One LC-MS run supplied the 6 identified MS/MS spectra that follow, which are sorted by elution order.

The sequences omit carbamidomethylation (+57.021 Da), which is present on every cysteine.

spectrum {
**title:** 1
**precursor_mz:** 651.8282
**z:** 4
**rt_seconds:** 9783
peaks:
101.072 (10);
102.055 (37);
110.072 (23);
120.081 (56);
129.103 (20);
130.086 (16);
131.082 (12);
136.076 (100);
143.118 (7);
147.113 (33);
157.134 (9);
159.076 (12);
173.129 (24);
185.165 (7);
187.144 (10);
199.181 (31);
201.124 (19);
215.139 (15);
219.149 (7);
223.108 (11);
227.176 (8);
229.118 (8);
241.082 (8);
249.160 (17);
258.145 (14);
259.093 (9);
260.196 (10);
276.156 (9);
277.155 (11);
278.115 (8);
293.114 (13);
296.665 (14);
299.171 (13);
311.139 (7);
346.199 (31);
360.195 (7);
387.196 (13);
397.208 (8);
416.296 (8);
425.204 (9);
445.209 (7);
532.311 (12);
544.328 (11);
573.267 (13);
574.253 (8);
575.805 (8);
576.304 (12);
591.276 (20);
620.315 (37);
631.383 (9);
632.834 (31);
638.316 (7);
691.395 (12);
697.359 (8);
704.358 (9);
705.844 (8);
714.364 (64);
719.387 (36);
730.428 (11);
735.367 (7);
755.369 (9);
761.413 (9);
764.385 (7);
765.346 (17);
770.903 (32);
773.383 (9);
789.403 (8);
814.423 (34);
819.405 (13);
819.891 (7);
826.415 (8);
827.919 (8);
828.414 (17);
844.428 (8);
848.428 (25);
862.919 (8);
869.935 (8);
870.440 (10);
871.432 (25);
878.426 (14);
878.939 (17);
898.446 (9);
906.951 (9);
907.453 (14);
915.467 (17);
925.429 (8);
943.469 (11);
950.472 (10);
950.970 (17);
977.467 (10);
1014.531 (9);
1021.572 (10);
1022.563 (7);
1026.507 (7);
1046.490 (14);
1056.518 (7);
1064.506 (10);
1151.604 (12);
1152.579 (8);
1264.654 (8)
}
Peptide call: AGSRTFVEESIYNEFLERTVEK
Reliability: firm
Modified residues: none
Calculated mass: 2603.2867 Da
Precursor error: -1.2 ppm
Matched intensity: 54%
Protein: Aldehyde dehydrogenase X, mitochondrial (ALDH1B1, P30837)
Species: Homo sapiens
Observed mass: 2603.284 Da
Residues whose order the peaks leave open: A1-F6, F15-L16, E17-V20
Fragment ions: imm(Y) at 136.076, y11²⁺ at 714.364, imm(F) at 120.081, imm(E) at 102.055, b6 at 620.315, b7 at 719.387, y13²⁺ at 814.423, y1 at 147.113, y12²⁺ at 770.903, y10²⁺ at 632.834, b8 at 848.428, internal SI-CO at 173.129, y1-H2O at 129.103, internal SI at 201.124, y14²⁺ at 878.939, internal IY-CO at 249.160, y1-NH3 at 130.086, y2-H2O at 258.145, b10-H2O at 1046.490, internal ERT at 387.196, y15²⁺ at 943.469, internal IY at 277.155, a2 at 101.072, b10 at 1064.506, y14-NH3²⁺ at 870.440, y8 at 1021.572, b9 at 977.467, y6 at 761.413, y2 at 276.156, internal EE at 259.093, internal VE at 229.118, y10 at 1264.654, y14-H2O²⁺ at 869.935, internal YN at 278.115, y11-NH3²⁺ at 705.844, y9²⁺ at 575.805, internal EE-H2O at 241.082, b7²⁺ at 360.195, b18-NH3²⁺ at 1056.518

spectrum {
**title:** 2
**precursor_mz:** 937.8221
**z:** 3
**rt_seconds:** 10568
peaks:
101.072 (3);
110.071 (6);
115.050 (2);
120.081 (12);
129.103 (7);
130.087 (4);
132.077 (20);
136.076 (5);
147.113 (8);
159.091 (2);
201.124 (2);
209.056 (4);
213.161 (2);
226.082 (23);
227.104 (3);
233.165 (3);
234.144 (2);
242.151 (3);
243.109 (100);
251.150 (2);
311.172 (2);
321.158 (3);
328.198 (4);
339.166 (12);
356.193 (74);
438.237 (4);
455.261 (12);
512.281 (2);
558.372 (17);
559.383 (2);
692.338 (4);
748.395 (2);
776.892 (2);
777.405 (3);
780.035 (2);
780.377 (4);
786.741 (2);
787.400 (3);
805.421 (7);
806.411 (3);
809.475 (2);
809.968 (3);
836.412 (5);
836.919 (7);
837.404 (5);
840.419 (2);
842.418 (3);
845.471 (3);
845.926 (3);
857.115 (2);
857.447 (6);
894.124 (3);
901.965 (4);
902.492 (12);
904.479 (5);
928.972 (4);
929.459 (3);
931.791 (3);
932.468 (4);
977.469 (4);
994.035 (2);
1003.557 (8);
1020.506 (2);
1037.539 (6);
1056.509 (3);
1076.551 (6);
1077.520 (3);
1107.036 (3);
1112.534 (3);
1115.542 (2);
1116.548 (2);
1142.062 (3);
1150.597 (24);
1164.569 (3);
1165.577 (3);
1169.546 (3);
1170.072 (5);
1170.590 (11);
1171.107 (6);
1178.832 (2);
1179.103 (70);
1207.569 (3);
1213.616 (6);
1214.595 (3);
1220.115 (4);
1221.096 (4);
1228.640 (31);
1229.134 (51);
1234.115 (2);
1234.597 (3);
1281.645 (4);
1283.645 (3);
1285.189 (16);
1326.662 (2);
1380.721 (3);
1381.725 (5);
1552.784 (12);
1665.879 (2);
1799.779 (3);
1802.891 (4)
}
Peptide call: NQLVGPESIAHIGDVMFTGTADGRVVK
Reliability: firm
Modified residues: none
Calculated mass: 2810.4385 Da
Precursor error: +2.1 ppm
Matched intensity: 75%
Protein: Adipocyte plasma membrane-associated protein (APMAP, Q9HDC9)
Species: Homo sapiens
Observed mass: 2810.444 Da
Residues whose order the peaks leave open: N1-Q2, P6-E7, I9-A10, M16-F17, T20-D22, G23-R24
Fragment ions: b2 at 243.109, b3 at 356.193, y23²⁺ at 1179.103, y24²⁺ iso1 at 1229.134, y24²⁺ at 1228.640, y22²⁺ at 1150.597, b2-NH3 at 226.082, y5 at 558.372, y25²⁺ at 1285.189, b4 at 455.261, y9 at 902.492, imm(F) at 120.081, y15 at 1552.784, b3-NH3 at 339.166, y23-NH3²⁺ at 1170.590, y10 at 1003.557, y1 at 147.113, y1-H2O at 129.103, imm(H) at 110.071, y20²⁺ at 1037.539, y23-H2O²⁺ at 1170.072, y13 iso1 at 1381.725, y1-NH3 at 130.087, y24-NH3²⁺ at 1220.115, y17²⁺ at 901.965, y18-NH3²⁺ at 928.972, a3 at 328.198, b4-NH3 at 438.237, y12 at 1281.645, y17 at 1802.891, b25²⁺ at 1283.645, internal QL at 242.151, imm(Q) at 101.072, y13 at 1380.721, y8 at 845.471, internal PE at 227.104, y22-NH3²⁺ at 1142.062, y16 at 1665.879, y14²⁺ at 748.395, b5 at 512.281, y19²⁺ at 994.035, internal SI at 201.124, internal LV at 213.161, internal HI at 251.150, y25³⁺ at 857.115, y15²⁺ at 776.892, b24²⁺ at 1234.115

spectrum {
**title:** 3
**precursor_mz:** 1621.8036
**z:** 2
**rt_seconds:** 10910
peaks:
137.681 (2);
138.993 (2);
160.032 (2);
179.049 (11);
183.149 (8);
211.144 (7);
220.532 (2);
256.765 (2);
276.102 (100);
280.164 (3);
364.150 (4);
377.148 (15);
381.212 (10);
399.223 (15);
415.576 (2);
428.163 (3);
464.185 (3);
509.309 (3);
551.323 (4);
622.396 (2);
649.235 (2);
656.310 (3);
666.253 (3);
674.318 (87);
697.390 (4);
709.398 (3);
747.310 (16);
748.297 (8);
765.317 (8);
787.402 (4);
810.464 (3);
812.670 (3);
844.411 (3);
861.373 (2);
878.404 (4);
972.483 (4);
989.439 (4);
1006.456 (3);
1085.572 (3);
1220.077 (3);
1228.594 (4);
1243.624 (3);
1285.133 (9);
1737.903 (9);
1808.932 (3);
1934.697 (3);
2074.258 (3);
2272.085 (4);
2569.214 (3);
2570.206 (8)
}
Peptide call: EAYMGNVLQGGEGQAPTRQAVLGAGLPISTPC
Reliability: good
Modified residues: only the fixed ones
Calculated mass: 3241.5860 Da
Precursor error: +2.1 ppm
Matched intensity: 82%
Protein: Acetyl-CoA acetyltransferase, mitochondrial (ACAT1, P24752)
Species: Homo sapiens
Observed mass: 3241.593 Da
Residues whose order the peaks leave open: E1-Y3, M4-N6, G10-A15, P16-V21, G23-A24, P27-I28
Fragment ions: y2 at 276.102, y6 at 674.318, b7-H2O at 747.310, y3 at 377.148, internal PIST at 399.223, y1 at 179.049, b26²⁺ at 1285.133, y17 at 1737.903, internal LP-CO at 183.149, b7-NH3 at 748.297, b7 at 765.317, internal LP at 211.144, y10 at 972.483, b25²⁺ at 1228.594, b8 at 878.404, b3 at 364.150, b9-NH3 at 989.439, y7 at 787.402, b9 at 1006.456, b6 at 666.253, y8 at 844.411, y11 at 1085.572, y6-H2O at 656.310, y4 at 464.185, b25-NH3²⁺ at 1220.077, b8-NH3 at 861.373, b6-NH3 at 649.235

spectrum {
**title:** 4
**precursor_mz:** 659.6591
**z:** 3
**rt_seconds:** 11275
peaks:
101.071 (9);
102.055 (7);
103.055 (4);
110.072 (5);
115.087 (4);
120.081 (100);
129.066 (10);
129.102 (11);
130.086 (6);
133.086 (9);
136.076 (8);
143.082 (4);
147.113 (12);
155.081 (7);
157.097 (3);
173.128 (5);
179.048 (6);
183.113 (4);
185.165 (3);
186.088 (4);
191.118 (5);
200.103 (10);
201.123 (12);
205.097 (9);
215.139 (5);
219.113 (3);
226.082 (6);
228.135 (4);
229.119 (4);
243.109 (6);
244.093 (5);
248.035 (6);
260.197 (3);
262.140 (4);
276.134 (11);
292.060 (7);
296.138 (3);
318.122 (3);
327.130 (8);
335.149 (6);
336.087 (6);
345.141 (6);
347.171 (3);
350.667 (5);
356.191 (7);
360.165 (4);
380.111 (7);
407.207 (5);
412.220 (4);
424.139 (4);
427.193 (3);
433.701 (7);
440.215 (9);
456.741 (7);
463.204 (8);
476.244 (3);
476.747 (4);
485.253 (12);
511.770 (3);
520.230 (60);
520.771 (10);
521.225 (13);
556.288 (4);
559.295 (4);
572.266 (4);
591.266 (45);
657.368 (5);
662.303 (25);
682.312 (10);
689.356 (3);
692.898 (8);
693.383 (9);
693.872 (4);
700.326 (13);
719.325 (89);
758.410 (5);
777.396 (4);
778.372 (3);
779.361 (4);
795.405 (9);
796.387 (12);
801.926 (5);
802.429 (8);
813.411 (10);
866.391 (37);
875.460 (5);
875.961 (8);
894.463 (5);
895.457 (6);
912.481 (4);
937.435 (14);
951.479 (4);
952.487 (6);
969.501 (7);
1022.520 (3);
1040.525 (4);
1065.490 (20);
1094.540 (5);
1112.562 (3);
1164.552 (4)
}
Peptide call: ENTLNQLVGAAFGAAGQRC
Reliability: firm
Modified residues: only the fixed ones
Calculated mass: 1975.9534 Da
Precursor error: +1.0 ppm
Matched intensity: 70%
Protein: Methylmalonate-semialdehyde/malonate-semialdehyde dehydrogenase [acylating], mitochondrial (ALDH6A1, Q02252)
Species: Homo sapiens
Observed mass: 1975.955 Da
Residues whose order the peaks leave open: E1-N2, L4-N5
Fragment ions: imm(F) at 120.081, y7 at 719.325, y4 at 520.230, y5 at 591.266, y8 at 866.391, y6 at 662.303, y11 at 1065.490, y9 at 937.435, b6 at 700.326, b7-NH3 at 796.387, internal AFG at 276.134, internal VG-CO at 129.102, internal GA at 129.066, b6-H2O at 682.312, internal GAA at 200.103, b7 at 813.411, b7-H2O at 795.405, internal FG at 205.097, b4-H2O at 440.215, imm(Q) at 101.071, b3-H2O at 327.130, y3 at 463.204, a1 at 102.055, y8²⁺ at 433.701, internal LNQ at 356.191, b9 at 969.501, internal NQ at 243.109, b8-NH3 at 895.457, y2 at 335.149, y1 at 179.048, b3 at 345.141, b2-H2O at 226.082, internal AF-CO at 191.118, b2 at 244.093, internal TL at 215.139, b11-NH3 at 1094.540, b8-H2O at 894.463, b8 at 912.481, internal AA-CO at 115.087, y12 at 1164.552, b5 at 572.266, internal AA at 143.082, y7²⁺ at 360.165, internal LN at 228.135, internal GQ at 186.088, b10-H2O at 1022.520, internal AF at 219.113, y2-NH3 at 318.122, internal GAAF at 347.171, internal VG at 157.097, y5²⁺ at 296.138

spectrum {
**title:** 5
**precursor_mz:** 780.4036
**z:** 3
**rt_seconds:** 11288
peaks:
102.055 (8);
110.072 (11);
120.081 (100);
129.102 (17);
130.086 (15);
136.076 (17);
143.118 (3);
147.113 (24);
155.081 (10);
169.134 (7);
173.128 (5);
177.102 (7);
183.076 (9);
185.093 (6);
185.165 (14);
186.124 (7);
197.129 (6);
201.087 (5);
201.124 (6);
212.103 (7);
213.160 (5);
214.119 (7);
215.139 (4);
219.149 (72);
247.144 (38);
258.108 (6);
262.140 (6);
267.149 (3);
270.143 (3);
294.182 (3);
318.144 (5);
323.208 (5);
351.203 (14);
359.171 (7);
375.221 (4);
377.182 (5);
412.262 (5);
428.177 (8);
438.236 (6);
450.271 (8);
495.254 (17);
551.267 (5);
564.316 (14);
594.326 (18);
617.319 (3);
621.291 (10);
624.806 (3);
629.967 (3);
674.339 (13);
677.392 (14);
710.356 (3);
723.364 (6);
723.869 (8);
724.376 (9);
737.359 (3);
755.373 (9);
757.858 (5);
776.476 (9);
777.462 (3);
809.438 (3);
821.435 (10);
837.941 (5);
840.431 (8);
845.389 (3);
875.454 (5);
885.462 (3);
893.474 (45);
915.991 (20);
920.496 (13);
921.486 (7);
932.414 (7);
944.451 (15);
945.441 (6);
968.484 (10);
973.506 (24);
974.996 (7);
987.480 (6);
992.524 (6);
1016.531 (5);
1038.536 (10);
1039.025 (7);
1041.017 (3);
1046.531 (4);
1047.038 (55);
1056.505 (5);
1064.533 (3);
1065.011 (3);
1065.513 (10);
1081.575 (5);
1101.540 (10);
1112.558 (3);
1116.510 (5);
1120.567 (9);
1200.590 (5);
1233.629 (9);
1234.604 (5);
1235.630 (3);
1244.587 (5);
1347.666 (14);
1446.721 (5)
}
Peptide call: VFFDGVRVPSENVLGEVGSGFK
Reliability: firm
Modified residues: none
Calculated mass: 2338.1957 Da
Precursor error: -2.9 ppm
Matched intensity: 64%
Protein: Very long-chain specific acyl-CoA dehydrogenase, mitochondrial (ACADVL, P49748)
Species: Homo sapiens
Observed mass: 2338.189 Da
Residues whose order the peaks leave open: G5-V6, P9-S10, L14-G15
Fragment ions: imm(F) at 120.081, a2 at 219.149, y20²⁺ at 1047.038, y9 at 893.474, b2 at 247.144, y19²⁺ at 973.506, y1 at 147.113, y18²⁺ at 915.991, y6 at 594.326, y5 at 495.254, y1-H2O at 129.102, y1-NH3 at 130.086, b12 at 1347.666, internal VL-CO at 185.165, y3 at 351.203, b8 at 920.496, b12²⁺ at 674.339, b7 at 821.435, y20-NH3²⁺ at 1038.536, y21²⁺ at 1120.567, b11 at 1233.629, b13²⁺ iso1 at 724.376, imm(E) at 102.055, internal PSEN at 428.177, b13²⁺ at 723.869, internal NV at 214.119, internal NV-CO at 186.124, internal VP-CO at 169.134, y7 at 723.364, y4 at 438.236, internal PS at 185.093, internal VP at 197.129, y9-H2O at 875.454, internal VL at 213.160, b13 at 1446.721, y16²⁺ at 837.941, y12 at 1235.630, y14²⁺ at 710.356, b11²⁺ at 617.319, y2 at 294.182

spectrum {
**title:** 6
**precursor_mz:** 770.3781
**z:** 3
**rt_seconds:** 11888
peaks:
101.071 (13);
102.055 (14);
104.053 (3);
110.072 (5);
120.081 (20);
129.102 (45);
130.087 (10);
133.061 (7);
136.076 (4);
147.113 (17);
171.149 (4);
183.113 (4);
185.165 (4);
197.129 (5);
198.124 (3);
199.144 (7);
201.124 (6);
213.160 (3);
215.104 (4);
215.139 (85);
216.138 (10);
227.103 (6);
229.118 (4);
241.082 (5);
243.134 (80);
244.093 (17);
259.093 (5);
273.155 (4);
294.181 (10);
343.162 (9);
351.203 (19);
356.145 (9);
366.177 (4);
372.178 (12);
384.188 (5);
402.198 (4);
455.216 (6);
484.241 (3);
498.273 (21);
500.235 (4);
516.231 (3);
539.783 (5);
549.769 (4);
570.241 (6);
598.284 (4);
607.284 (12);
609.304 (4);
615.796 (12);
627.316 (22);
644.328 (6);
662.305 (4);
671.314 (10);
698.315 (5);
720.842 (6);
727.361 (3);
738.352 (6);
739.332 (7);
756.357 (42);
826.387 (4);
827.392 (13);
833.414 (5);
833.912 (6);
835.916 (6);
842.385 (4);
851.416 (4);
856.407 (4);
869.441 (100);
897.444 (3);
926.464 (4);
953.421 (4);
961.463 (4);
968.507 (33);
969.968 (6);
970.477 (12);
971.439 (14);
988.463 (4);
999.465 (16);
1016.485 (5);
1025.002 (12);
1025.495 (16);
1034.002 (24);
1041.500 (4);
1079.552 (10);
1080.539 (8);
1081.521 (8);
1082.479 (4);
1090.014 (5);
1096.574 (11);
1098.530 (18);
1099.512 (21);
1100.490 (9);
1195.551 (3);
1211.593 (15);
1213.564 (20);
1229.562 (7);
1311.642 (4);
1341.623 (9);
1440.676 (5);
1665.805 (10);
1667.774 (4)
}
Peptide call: LEEGSKPEEVDQVLEEFGFK
Reliability: firm
Modified residues: none
Calculated mass: 2308.1111 Da
Precursor error: +0.6 ppm
Matched intensity: 79%
Protein: Peroxisomal bifunctional enzyme (EHHADH, Q08426)
Species: Homo sapiens
Observed mass: 2308.112 Da
Residues whose order the peaks leave open: L1-E2, G4-S5, P7-E9
Fragment ions: y7 at 869.441, a2 at 215.139, b2 at 243.134, y1-H2O at 129.102, y6 at 756.357, y8 at 968.507, y18²⁺ at 1034.002, y5 at 627.316, y4 at 498.273, b11 at 1213.564, imm(F) at 120.081, y3 at 351.203, b10 at 1098.530, y1 at 147.113, internal DQ at 244.093, y18-NH3²⁺ at 1025.495, b9 at 999.465, y10 at 1211.593, imm(E) at 102.055, imm(Q) at 101.071, b3 at 372.178, y18-H2O²⁺ at 1025.002, b11²⁺ at 607.284, y9 at 1096.574, b12²⁺ at 671.314, y9-NH3 at 1079.552, y14 at 1665.805, y1-NH3 at 130.087, y2 at 294.181, internal VDQ at 343.162, b12 at 1341.623, internal PEE at 356.145, y6-NH3 at 739.332, internal EV-CO at 201.124, y14²⁺ iso1 at 833.912, internal PEEV at 455.216, b6 at 644.328, internal PEEVD at 570.241, y6-H2O at 738.352, internal PE at 227.103, b13²⁺ at 720.842, y14²⁺ at 833.414, y19-NH3²⁺ at 1090.014, y9-H2O²⁺ at 539.783, internal EE at 259.093, internal EE-H2O at 241.082, b13 at 1440.676, internal VL-CO at 185.165, b11-H2O²⁺ at 598.284, y5-H2O at 609.304, internal EGSK at 402.198, internal VD at 215.104, internal EV at 229.118, b10²⁺ at 549.769, b9²⁺ at 500.235, b12-H2O²⁺ at 662.305, internal GSK at 273.155, b5 at 516.231, y15²⁺ at 897.444, internal KPEE at 484.241, b11-H2O at 1195.551, internal VL at 213.160

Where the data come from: Sample origin: Homo sapiens. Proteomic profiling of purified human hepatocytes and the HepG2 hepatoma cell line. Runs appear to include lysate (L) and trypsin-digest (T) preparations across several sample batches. Experimental condition: method: Q Exactive, LC-MS/MS. These are HCD spectra.